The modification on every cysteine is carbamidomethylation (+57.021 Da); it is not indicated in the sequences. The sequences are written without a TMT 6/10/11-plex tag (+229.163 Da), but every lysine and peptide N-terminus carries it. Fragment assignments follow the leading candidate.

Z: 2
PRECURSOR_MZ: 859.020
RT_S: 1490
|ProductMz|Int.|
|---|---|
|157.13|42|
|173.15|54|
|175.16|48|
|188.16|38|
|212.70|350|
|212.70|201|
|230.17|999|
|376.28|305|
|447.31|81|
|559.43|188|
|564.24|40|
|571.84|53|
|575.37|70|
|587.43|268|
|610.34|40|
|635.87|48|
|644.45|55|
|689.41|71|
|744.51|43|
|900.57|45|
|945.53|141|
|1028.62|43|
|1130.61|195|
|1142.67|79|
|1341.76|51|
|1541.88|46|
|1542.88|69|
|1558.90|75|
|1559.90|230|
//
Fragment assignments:
* 230.17 = whole tag
* 376.28 = y1
* 447.31 = y2
* 559.43 = a1
* 571.84 = b7 2+
* 575.37 = y3
* 587.43 = b1
* 635.87 = b8 2+
* 644.45 = b2
* 689.41 = y4
* 744.51 = a3
* 900.57 = b5
* 945.53 = y7
* 1028.62 = b6
* 1130.61 = y9
* 1142.67 = b7
* 1341.76 = b9
First choice: KGQGAQNQAK
P(correct): 0.99
Could also be: n/a
Molecular formula: C65[13C]12H132N19[15N]3O21
Calculated monoisotopic mass: 1716.0251 Da
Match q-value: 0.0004
Neutral mass: 1716.025 Da

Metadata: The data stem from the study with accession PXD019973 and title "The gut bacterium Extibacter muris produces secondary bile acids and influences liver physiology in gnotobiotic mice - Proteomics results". The origin of the sample is Mus musculus. Recorded for this sample: material: liver. Proteins were cut into peptides with trypsin. The experiment used Q Exactive HF as its mass spectrometer.